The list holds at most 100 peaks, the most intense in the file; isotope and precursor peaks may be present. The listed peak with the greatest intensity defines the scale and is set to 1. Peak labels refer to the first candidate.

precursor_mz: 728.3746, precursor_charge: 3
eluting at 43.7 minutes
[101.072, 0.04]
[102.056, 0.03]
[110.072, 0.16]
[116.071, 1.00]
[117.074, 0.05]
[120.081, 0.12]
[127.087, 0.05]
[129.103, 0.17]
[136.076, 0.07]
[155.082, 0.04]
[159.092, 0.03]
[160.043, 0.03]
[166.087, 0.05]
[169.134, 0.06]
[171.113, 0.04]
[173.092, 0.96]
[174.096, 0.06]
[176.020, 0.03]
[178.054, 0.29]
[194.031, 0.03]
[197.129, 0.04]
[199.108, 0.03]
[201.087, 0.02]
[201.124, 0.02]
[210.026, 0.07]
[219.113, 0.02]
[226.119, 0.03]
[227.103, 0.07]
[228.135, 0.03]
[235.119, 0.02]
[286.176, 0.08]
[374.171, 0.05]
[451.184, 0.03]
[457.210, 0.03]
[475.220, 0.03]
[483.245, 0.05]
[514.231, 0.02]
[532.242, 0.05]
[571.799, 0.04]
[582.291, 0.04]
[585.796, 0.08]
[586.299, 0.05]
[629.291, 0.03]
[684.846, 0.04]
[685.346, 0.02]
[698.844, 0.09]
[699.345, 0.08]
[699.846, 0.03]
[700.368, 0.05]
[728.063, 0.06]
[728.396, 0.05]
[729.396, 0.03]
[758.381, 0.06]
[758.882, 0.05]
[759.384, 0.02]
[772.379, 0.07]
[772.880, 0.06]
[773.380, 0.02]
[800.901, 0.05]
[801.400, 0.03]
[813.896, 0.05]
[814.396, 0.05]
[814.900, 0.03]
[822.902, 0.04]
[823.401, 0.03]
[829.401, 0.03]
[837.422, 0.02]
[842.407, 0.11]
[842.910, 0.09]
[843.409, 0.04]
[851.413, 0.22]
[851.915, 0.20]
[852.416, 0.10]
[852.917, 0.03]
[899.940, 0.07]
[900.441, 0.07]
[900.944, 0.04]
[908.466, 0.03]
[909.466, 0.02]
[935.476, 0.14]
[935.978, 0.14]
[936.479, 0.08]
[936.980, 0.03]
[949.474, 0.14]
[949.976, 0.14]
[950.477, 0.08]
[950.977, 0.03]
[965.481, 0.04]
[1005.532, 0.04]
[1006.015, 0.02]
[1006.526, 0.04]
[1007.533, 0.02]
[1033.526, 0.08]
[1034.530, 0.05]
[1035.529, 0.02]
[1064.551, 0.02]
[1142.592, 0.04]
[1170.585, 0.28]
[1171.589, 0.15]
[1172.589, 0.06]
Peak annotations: 116.071 (y_1 +P); 173.092 (y_2 +G); 286.176 (y_3 +L); 219.113 (b_2 +FA); 1033.526 (b_9); 1170.585 (b_10 +H); 585.796 (b_10++); 698.844 (b_12++ +PE); 772.379 (b_13++ +F); 822.902 (b_14++ +T); 851.413 (b_15++ +G); 899.940 (b_16++ +P); 949.474 (b_17++ +V); 1006.015 (b_18++ +L); 155.082 (y_2-H2O); 813.896 (b_14-H2O++); 814.396 (b_14-NH3++); 842.407 (b_15-H2O++); 1005.532 (a_9); 1142.592 (a_10); 169.134 (internal-PV-CO); 171.113 (internal-LG); 197.129 (internal-PV); 199.108 (internal-PE-CO); 227.103 (internal-PE); 228.135 (internal-QV); 235.119 (internal-HP); 374.171 (internal-PEF); 475.220 (internal-PEFT); 532.242 (internal-PEFTG); 629.291 (internal-PEFTGP); 101.072 (immonium Q); 102.056 (immonium E); 110.072 (immonium H); 120.081 (immonium F); 117.074 (y_1 isotope); 174.096 (y_2 isotope); 586.299 (b_10++ isotope); 699.345 (b_12++ isotope); 699.846 (b_12++ 2nd isotope); 772.880 (b_13++ isotope); 773.380 (b_13++ 2nd isotope); 814.900 (b_14-NH3++ isotope); 823.401 (b_14++ isotope); 842.910 (b_15-H2O++ isotope); 843.409 (b_15-H2O++ 2nd isotope); 851.915 (b_15++ isotope); 852.416 (b_15++ 2nd isotope); 852.917 (b_15++ 3rd isotope); 900.441 (b_16++ isotope); 900.944 (b_16++ 2nd isotope); 949.976 (b_17++ isotope); 950.477 (b_17++ 2nd isotope); 950.977 (b_17++ 3rd isotope); 1006.526 (b_18++ isotope); 1034.530 (b_9 isotope); 1035.529 (b_9 2nd isotope); 1171.589 (b_10 isotope); 1172.589 (b_10 2nd isotope)
Best match: FALGRTC(+57.02)QVHPEFTGPVLGP
Est. probability: 99%
Next best: none
Modified residues: carbamidomethylation on C7 | Calculated mass: 2182.0993 Da | Matched intensity: 73% | Bond coverage: 11 of 19 | Neutral mass: 2182.102 Da | Order not fixed by the main ion series: F1-A2, L3-V9, P11-E12

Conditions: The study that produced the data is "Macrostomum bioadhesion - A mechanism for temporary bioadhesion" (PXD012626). This sample is of Macrostomum lignano origin. Sample details: strain: DV1; material: tail tissue; extract: deglycosylated. The proteins had been digested by Lys-N. The instrument was Q Exactive, and the fragmentation method was HCD.